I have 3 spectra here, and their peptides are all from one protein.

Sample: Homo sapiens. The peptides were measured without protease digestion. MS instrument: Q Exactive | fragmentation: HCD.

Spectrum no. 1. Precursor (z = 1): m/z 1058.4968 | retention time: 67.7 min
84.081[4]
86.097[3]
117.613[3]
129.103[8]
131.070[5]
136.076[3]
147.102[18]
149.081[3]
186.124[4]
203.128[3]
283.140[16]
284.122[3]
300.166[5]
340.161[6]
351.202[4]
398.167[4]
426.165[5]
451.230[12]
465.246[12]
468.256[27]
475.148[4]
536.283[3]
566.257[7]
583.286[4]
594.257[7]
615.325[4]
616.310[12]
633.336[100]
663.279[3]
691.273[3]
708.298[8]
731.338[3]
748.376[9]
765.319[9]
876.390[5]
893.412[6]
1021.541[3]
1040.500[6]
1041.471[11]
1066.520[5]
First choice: YFDPANGKF
Match confidence: near certain
Not ruled out: nothing close
Peak identities: y3 351.202, y4 465.246, y5 536.283, y6 633.336, b3 426.165, b5 594.257, b6 708.298, b7 765.319, b8 893.412, y6-17 616.310, y7-17 731.338, b6-17 691.273, b8-17 876.390, a2 283.140, a3 398.167, a5 566.257, prec-17 1041.471, int GK 186.124, int DPA 284.122, int NGK 300.166, int PANG 340.161, int PANGK 468.256, imm K-17 84.081, imm Y 136.076

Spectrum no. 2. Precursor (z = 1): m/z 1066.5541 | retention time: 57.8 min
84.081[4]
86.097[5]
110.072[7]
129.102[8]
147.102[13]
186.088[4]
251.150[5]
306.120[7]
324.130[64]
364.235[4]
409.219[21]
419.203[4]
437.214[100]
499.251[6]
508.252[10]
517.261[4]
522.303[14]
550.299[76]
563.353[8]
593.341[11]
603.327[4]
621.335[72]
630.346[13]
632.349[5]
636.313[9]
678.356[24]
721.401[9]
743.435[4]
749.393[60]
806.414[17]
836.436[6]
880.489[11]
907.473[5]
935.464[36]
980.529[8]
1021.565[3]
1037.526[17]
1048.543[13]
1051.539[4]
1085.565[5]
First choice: GEHIIAGAGEL
Match confidence: near certain
Not ruled out: nothing close
Peak identities: y6 517.261, y7 630.346, y8 743.435, y9 880.489, b3 324.130, b4 437.214, b5 550.299, b6 621.335, b7 678.356, b8 749.393, b9 806.414, b10 935.464, y6-18 499.251, b6-18 603.327, a4 409.219, a5 522.303, a6 593.341, a8 721.401, prec-18 1048.543, int GAG 186.088, int HI 251.150, int HII 364.235, imm L/I 86.097, imm H 110.072

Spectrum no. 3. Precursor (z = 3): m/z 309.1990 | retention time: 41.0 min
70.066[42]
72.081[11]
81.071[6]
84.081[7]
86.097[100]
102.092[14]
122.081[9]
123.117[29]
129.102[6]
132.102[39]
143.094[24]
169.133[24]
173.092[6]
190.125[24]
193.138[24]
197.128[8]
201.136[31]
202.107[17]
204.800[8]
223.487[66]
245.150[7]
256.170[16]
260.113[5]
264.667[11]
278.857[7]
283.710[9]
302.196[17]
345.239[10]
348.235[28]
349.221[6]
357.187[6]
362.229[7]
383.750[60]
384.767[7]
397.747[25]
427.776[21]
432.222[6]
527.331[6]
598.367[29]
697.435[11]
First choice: AERIKPVL
Match confidence: near certain
Not ruled out: nothing close
Peak identities: y1 132.102, y7^2 427.776, b3 357.187, b5 598.367, b7^2 397.747, a2 173.092, int ERIK 527.331, imm P 70.066, imm V 72.081, imm K-17 84.081, imm L/I 86.097

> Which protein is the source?
Elongation factor 2 (EEF2, P13639).

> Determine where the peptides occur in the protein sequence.
AERIKPVL (148-155), YFDPANGKF (265-273), GEHIIAGAGEL (542-552).

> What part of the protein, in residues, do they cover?
Residues covered: 28; residues in the protein: 858; coverage: 3%.